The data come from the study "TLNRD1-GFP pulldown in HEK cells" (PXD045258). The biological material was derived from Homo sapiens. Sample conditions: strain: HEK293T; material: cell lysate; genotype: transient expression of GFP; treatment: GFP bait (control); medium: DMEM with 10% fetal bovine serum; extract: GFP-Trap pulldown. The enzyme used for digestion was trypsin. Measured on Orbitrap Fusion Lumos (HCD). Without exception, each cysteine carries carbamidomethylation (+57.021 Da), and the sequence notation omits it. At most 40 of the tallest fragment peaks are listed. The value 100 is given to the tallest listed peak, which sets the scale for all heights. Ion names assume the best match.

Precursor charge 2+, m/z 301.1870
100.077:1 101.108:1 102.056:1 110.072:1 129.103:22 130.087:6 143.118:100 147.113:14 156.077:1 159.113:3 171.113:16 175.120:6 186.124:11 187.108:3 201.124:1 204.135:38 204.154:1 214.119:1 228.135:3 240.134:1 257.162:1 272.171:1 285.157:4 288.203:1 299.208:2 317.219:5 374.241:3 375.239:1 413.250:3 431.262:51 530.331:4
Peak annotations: 147.113 [y1 +K] | 204.135 [y2 +G] | 317.219 [y3 +L] | 374.241 [y4 +G] | 431.262 [y5 +G] | 530.331 [y6 +V] | 171.113 [b2 +AV] | 228.135 [b3 +G] | 285.157 [b4 +G] | 129.103 [y1-H2O] | 130.087 [y1-NH3] | 186.124 [y2-H2O] | 187.108 [y2-NH3] | 299.208 [y3-H2O] | 143.118 [a2] | 257.162 [a4] | 214.119 [internal VGG] | 101.108 [immonium K]
Proposed sequence: AVGGLGK
Confidence: secure, 99%
Other candidates: none found
Modifications: none
Molecular formula: C26H48N8O8
Mass error: -0.1 ppm
Share of listed intensity explained: 92%
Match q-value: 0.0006
Protein's organism: Homo sapiens